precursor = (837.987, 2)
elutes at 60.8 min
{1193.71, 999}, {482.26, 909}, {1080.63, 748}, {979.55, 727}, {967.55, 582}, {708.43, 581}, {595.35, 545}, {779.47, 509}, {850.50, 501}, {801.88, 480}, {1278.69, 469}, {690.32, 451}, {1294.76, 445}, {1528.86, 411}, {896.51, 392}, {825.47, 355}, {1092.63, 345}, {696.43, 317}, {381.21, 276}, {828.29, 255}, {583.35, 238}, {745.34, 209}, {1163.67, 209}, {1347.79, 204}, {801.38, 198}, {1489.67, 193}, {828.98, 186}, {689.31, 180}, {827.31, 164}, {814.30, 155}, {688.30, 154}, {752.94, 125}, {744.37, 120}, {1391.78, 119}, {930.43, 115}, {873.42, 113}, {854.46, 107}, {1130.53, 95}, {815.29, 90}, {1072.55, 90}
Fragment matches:
y3 +AYK	381.21
y4 +T	482.26
y5 +I	595.35
y6 +L	708.43
y7 +A	779.47
y8 +A	850.50
y9 +E	979.55
y10 +I	1092.63
y11 +A	1163.67
y12 +D	1278.69
y13 +I	1391.78
y14²⁺ +L	752.94
b6	583.35
b7 +I	696.43
b8 +E	825.47
b9 +A	896.51
b10 +A	967.55
b11 +L	1080.63
b12 +I	1193.71
b13 +T	1294.76
b15 +AY	1528.86
b14-H2O	1347.79
p-H2O²⁺	828.98
Plausible peptides: {"AVLIDAIEAALITAYK": "very strong, 99%"}
Modifications: none | Molecular formula: C78H131N17O23 | Residues the ladder does not order: A1-V2, A14-Y15

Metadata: The sample under study is from Staphylococcus aureus. Experimental condition: strain: USA300 JE2; material: cells; medium: tryptic soy agar with 100 mM MgCl2; time: 24 h growth; extract: streptavidin enrichment of probe-labelled proteins. The proteins underwent trypsin digestion. Spectra from LTQ Orbitrap, fragmentation method CID.